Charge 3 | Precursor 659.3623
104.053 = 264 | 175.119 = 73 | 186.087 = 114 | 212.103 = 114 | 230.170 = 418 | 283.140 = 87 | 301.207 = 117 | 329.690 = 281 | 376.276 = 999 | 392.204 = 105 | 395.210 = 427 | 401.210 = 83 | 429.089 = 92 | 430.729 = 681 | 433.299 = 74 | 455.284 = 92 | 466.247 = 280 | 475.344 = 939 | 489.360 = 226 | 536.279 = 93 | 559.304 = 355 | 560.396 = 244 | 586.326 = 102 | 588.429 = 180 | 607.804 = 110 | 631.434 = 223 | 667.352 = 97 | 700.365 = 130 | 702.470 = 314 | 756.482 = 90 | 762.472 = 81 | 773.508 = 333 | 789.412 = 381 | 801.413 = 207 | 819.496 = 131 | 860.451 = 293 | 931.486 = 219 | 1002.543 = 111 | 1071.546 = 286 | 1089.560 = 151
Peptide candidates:
1. [TMT6plex]-APGMNTIDQGMAALK[TMT6plex] - firm, 99%
Modifications: a TMT 6/10/11-plex tag on the N-terminus and a TMT 6/10/11-plex tag on K15
Chemical formula: C79[13C]8H148N20[15N]2O25S2
Theoretical neutral mass: 1975.0636 Da
Cleavages seen: 11 of 14
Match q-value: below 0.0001
Source protein: YTH domain-containing family protein (Ythdf2, Q1JU70)
Protein positions: 179-193
Neutral mass: 1975.065 Da
Marked peaks: 104.053 is imm. M | 230.170 is whole tag | 301.207 is b1 | 376.276 is y1 | 455.284 is b3 | 489.360 is y2 | 560.396 is y3 | 586.326 is b4 | 631.434 is y4 | 700.365 is b5 | 762.472 is y5 | 801.413 is b6 | 819.496 is y6

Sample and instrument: Sample origin: Rattus norvegicus. The sample: strain: INS-1E; material: cell lysate; medium: Krebs-Ringer bicarbonate HEPES buffer; multiplexed conditions: high glucose 16.7 mM and low glucose 2.5 mM at 5, 30 and 60 min. Digestion: trypsin. The mass spectrometer used for acquisition was LTQ Orbitrap Elite.